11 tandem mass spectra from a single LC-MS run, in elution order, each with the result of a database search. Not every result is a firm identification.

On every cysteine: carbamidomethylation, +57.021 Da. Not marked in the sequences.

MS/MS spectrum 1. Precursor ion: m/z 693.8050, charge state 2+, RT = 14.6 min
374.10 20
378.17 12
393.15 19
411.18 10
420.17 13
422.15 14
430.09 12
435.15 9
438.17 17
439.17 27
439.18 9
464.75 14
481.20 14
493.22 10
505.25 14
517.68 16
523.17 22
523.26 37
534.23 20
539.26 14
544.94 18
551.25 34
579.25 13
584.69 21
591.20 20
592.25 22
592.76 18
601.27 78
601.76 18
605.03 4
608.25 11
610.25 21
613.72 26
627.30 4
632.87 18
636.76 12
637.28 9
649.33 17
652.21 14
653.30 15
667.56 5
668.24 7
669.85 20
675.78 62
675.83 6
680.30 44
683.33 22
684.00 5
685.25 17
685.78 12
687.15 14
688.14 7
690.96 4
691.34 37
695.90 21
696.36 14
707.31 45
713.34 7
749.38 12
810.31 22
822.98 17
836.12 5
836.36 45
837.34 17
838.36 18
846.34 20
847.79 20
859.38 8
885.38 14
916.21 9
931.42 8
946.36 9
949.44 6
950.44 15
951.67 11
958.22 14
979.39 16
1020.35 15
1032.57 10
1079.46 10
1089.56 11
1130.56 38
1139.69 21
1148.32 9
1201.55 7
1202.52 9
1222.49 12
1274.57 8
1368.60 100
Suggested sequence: NAN(+0.98)HIEVDCSAR
Conf.: 0.95
Neutral mass: 1385.595 Da
Ion assignments: 601.27 y10++; 707.31 y6+; 836.36 y7+; 680.30 b6+; 523.26 a5+; 551.25 b5+; 592.25 y10-H2O++; 534.23 b5-NH3+; 592.76 y10-NH3++; 438.17 b4+; 420.17 b4-H2O+; 608.25 y5+; 493.22 y4+; 439.18 b8-NH3++; 931.42 y8-H2O+; 1201.55 y10+; 949.44 y8+

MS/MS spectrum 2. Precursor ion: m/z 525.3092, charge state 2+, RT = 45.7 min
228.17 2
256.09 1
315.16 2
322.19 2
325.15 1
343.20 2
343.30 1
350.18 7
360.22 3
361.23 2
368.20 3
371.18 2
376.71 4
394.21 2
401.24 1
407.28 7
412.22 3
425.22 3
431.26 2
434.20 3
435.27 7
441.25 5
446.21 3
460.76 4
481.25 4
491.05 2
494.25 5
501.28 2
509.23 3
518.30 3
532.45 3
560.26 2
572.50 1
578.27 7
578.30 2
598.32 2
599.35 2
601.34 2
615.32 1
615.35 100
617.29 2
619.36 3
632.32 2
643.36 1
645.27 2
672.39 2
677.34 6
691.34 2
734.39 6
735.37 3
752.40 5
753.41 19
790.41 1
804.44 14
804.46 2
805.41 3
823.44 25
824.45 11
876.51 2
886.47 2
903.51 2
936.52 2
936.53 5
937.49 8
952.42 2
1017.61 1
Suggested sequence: IIAHPSANVK
Conf.: 0.99
Neutral mass: 1048.604 Da
Ion assignments: 615.35 y6+; 823.44 y8+; 804.44 b8+; 407.28 a4+; 435.27 b4+; 734.39 y7-H2O+; 752.40 y7+; 376.71 y7++; 360.22 y3+; 518.30 y5+; 619.36 b6+; 735.37 y7-NH3+; 412.22 y8++; 601.34 b6-H2O+; 598.32 y6-NH3+; 228.17 y2-H2O+; 672.39 b7-H2O+; 394.21 b8-NH3++; 431.26 y4+; 343.20 y3-NH3+; 936.52 y9+; 886.47 b9-NH3+; 903.51 b9+

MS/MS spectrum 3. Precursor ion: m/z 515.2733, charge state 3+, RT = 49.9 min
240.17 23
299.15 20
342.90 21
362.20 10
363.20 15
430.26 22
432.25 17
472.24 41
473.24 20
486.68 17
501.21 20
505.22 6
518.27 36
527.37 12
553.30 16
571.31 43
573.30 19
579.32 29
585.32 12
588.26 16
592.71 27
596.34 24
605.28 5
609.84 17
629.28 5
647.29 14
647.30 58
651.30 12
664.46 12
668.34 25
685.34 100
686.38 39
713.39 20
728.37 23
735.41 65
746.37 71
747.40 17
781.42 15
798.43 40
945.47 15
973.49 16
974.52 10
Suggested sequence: KVDEVNLVSSYYK
Conf.: 0.99
Source protein: DUF3570 domain-containing protein (SAMN05444388_12510, A0A1M5W928)
Neutral mass: 1542.798 Da
Ion assignments: 685.34 b6+; 746.37 y6+; 647.30 y5+; 571.31 b5+; 472.24 b4+; 798.43 b7+; 668.34 b6-NH3+; 728.37 y6-H2O+; 473.24 y3+; 553.30 b5-H2O+; 973.49 y8+; 781.42 b7-NH3+; 629.28 y5-H2O+

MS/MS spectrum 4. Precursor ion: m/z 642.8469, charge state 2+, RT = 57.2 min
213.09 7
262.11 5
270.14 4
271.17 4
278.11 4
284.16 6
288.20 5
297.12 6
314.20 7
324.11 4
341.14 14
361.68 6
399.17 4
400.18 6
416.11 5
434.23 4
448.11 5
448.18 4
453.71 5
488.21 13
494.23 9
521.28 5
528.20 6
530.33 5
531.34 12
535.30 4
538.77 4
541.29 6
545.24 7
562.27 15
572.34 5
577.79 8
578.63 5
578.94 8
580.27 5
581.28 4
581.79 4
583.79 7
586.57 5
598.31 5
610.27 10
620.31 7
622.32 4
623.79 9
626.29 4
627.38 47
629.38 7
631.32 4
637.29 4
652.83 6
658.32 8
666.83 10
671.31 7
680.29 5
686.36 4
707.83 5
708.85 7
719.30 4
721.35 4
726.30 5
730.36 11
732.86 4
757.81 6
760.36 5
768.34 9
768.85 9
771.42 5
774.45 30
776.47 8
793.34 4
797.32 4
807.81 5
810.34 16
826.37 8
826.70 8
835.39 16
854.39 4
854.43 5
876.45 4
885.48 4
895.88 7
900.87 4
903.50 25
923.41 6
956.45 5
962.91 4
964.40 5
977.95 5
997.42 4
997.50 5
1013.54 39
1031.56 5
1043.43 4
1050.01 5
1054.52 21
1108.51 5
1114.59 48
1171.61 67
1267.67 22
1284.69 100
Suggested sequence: none found
Neutral mass: 1283.679 Da

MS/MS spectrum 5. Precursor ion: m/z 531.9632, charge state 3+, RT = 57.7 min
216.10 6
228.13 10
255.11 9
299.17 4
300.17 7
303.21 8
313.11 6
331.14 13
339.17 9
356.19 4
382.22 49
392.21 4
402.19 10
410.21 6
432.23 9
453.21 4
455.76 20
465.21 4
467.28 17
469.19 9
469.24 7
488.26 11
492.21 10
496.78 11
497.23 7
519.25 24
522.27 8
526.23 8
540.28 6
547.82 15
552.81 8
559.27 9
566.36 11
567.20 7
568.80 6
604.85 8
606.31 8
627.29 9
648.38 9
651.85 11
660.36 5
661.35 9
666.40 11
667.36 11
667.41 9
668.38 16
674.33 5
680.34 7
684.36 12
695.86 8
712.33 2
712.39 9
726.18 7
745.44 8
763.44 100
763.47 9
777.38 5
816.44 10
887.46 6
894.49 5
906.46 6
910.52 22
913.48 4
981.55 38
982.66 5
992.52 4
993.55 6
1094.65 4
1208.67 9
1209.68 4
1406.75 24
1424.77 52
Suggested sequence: GISQNIAFPTVYKR
Conf.: 0.99
Source protein: Cobalt-zinc-cadmium resistance protein CzcA (SAMN05444388_1253, A0A1M6Y2J2)
Neutral mass: 1592.868 Da
Ion assignments: 763.44 y6+; 382.22 y6++; 981.55 y8+; 1406.75 y12-NH3+; 910.52 y7+; 455.76 y7++; 547.82 y9++; 684.36 b7+; 666.40 y5+; 228.13 internal NI; 648.38 y5-H2O+; 1208.67 y10+; 712.39 y12++; 303.21 y2+; 604.85 y10++; 745.44 y6-H2O+; 216.10 internal SQ; 660.36 y11-NH3++; 356.19 internal QNI; 1094.65 y9+

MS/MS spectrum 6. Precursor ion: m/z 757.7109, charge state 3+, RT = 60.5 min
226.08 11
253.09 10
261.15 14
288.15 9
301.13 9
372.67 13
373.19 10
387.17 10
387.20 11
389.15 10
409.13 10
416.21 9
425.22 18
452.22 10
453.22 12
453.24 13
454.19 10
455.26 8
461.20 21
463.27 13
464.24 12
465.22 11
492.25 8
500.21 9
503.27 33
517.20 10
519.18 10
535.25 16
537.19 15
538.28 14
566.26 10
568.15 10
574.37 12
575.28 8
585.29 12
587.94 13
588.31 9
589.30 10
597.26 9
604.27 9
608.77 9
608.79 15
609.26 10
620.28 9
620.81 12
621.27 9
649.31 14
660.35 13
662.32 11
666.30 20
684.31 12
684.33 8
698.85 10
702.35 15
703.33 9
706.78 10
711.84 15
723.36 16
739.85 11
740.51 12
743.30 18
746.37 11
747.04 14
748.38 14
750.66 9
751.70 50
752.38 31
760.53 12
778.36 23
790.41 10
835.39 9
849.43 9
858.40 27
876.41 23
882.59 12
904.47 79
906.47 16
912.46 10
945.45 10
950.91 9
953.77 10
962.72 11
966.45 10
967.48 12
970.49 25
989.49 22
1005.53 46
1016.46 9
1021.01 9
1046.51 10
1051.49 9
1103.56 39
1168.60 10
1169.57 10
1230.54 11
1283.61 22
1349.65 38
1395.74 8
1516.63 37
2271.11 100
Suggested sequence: ENYKNQVLNYTFPAHFTGK
Conf.: 0.99
Source protein: Phosphoribosylformylglycinamidine synthase (purL, A0A1J7BM76)
Neutral mass: 2270.111 Da
Ion assignments: 2271.11 prec+; 904.47 y8+; 751.70 prec-H2O+++; 1005.53 y9+; 1103.56 b9+; 1349.65 b11-H2O+; 503.27 y9++; 858.40 b7-H2O+; 876.41 b7+; 989.49 b8+; 535.25 b4+; 649.31 b5+; 660.35 y6+; 453.22 internal FPAH; 226.08 b2-H2O+; 589.30 y5+; 389.15 b3-H2O+; 455.26 internal NQVL; 684.33 b11++

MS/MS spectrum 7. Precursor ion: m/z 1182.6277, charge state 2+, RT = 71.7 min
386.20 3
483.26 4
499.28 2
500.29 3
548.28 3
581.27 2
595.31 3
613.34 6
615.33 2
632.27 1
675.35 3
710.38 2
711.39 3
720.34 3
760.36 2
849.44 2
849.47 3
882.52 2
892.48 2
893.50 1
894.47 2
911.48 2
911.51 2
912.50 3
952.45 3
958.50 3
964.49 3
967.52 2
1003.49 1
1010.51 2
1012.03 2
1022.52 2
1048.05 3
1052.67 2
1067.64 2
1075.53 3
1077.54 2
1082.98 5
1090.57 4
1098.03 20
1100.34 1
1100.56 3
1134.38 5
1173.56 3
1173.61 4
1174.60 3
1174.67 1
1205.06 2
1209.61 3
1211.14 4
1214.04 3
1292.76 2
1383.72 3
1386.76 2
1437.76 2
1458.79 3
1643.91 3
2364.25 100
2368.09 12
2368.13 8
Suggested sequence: LASLNNPSIAPIVAGNLGN(+0.98)GQNTK
Conf.: 0.50
Not ruled out: LASLNNPSIAPIVAGNLGNGQN(+0.98)TK, 0.10; LASLNNPSIAPIVAGN(+0.98)LGNGQNTK, 0.10; LASLNNPSIAPIVAGNLGNGQ(+0.98)NTK, 0.05; other, 0.25
Neutral mass: 2363.241 Da
Ion assignments, taking the likeliest candidate: 2364.25 prec+; 613.34 b6+; 1173.61 prec-H2O++; 1090.57 y22++; 1383.72 y14+; 595.31 b6-H2O+; 964.49 b10-NH3+; 499.28 b5+; 892.48 b9-H2O+; 710.38 b7+; 1003.49 y10+

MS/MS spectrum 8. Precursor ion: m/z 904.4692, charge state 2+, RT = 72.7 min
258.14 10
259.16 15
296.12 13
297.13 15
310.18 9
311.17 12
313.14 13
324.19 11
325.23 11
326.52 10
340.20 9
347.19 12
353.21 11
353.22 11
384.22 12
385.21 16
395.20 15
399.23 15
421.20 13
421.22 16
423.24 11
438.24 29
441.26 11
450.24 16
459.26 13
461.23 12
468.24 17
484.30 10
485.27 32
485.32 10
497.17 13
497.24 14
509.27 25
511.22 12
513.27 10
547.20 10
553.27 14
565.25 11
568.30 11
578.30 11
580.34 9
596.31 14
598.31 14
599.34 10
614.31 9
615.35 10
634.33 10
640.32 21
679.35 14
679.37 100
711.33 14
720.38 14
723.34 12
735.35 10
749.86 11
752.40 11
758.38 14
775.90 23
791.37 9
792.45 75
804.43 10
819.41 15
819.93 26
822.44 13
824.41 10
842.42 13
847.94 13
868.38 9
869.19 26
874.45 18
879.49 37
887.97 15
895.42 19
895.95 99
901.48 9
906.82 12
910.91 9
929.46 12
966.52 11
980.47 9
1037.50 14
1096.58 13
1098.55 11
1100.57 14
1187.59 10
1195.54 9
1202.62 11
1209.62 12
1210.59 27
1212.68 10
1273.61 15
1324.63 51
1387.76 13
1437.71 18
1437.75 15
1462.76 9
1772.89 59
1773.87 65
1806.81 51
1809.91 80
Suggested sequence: GISILN(+0.98)DQSSLGLAQYK
Conf.: 0.55
Not ruled out: GISILNDQ(+0.98)SSLGLAQYK, 0.35
Neutral mass: 1806.924 Da
Ion assignments, taking the likeliest candidate: 679.37 y6+; 895.95 prec-NH3++; 792.45 y7+; 1324.63 y12+; 879.49 y8+; 438.24 y3+; 509.27 y4+; 775.90 y14++; 1437.71 y13+; 819.41 y15++; 596.31 y11-H2O++; 421.20 y3-NH3+; 842.42 b8+; 1209.62 y11+; 929.46 b9+; 353.21 b4-H2O+; 966.52 y9+; 824.41 b8-H2O+; 484.30 b5+; 599.34 b6+; 258.14 b3+; 310.18 y2+

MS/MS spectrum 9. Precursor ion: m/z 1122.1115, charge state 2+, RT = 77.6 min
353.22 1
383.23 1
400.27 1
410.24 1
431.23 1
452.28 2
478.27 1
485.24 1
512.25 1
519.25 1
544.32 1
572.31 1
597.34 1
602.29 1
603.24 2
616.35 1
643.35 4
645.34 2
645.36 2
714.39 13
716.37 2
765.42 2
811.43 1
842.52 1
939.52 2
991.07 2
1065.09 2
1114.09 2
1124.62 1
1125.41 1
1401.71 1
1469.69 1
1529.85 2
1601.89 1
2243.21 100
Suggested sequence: DFPVLAAPAVTFGDITEVPKR
Conf.: 0.90
Source protein: RagB/SusD domain protein (Fjoh_0404, A5FMX2)
Neutral mass: 2242.208 Da
Ion assignments: 2243.21 prec+; 714.39 b7+; 643.35 b6+; 1529.85 y14+; 765.42 y14++; 939.52 y8-H2O+; 991.07 y19++; 400.27 y3+; 544.32 a5+; 572.31 b5+; 1401.71 b14+; 811.43 b8+; 842.52 y7+

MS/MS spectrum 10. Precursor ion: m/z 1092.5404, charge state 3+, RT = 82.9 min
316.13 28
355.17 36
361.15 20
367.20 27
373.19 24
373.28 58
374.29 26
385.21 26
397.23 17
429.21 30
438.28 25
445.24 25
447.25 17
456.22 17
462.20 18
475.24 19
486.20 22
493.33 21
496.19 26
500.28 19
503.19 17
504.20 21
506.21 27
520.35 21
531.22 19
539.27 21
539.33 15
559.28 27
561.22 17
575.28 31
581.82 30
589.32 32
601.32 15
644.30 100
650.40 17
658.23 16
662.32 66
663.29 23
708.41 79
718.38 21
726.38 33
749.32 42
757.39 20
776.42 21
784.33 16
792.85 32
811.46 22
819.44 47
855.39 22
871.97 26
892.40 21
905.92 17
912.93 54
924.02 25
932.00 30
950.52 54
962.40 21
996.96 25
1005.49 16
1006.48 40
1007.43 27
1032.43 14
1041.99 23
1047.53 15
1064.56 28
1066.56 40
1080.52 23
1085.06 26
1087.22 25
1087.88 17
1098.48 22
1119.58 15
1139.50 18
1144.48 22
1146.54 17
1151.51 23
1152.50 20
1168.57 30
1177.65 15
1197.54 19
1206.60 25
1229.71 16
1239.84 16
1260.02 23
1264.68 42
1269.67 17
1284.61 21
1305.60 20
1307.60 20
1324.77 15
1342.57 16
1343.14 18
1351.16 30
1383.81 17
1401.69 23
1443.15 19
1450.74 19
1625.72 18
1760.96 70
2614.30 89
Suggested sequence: GTMALTSPSCTSFSSPIVWSINNQGMFILK at M+1
Conf.: 0.40
Not ruled out: other, 0.60
Neutral mass: 3274.599 Da (M+1 peak)
Ion assignments: 644.30 b7-H2O+; 708.41 y6+; 662.32 b7+; 373.28 y3+; 950.52 y8+; 819.44 y7-NH3+; 1264.68 y11+; 589.32 y10++; 575.28 b6+; 1064.56 y9+; 385.21 internal SSPI; 871.97 y15-NH3++; 924.02 y16++; 1206.60 y21-NH3++; 520.35 y4+; 361.15 b4+; 1450.74 y12+; 456.22 b5-H2O+; 1047.53 y9-NH3+; 1177.65 y10+

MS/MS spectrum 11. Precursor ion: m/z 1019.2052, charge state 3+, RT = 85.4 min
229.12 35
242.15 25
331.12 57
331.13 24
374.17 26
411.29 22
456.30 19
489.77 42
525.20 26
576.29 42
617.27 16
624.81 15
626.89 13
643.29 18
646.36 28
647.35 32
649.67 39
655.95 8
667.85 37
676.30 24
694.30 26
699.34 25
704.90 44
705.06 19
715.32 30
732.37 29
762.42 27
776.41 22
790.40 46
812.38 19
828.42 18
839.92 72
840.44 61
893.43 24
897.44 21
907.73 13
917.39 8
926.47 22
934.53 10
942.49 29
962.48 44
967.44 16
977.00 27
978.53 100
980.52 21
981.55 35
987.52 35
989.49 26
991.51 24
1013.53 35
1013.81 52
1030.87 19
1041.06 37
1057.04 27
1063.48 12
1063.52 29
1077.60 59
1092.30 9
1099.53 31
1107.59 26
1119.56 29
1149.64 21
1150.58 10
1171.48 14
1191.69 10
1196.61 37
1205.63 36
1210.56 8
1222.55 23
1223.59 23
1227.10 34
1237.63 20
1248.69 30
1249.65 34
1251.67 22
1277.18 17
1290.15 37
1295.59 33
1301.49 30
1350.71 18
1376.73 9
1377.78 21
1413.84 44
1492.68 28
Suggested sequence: IQLYQNQVYVTDNVEGIVPEFLTMLK at M+1
Conf.: 0.85
Not ruled out: other, 0.15
Neutral mass: 3054.594 Da (M+1 peak)
Ion assignments: 978.53 y8+; 1077.60 y9+; 489.77 y8++; 1196.61 y21-NH3++; 987.52 b8+; 1249.65 b10+; 646.36 b5+; 242.15 b2+; 1350.71 b11+; 1150.58 b9+; 1376.73 y12+

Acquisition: Organism(s): Flavobacterium johnsoniae. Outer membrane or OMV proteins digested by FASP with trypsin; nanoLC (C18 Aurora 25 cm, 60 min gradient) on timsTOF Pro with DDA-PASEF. The sample: medium: CYE medium. Proteins were digested with trypsin. The spectra were recorded on timsTOF Pro.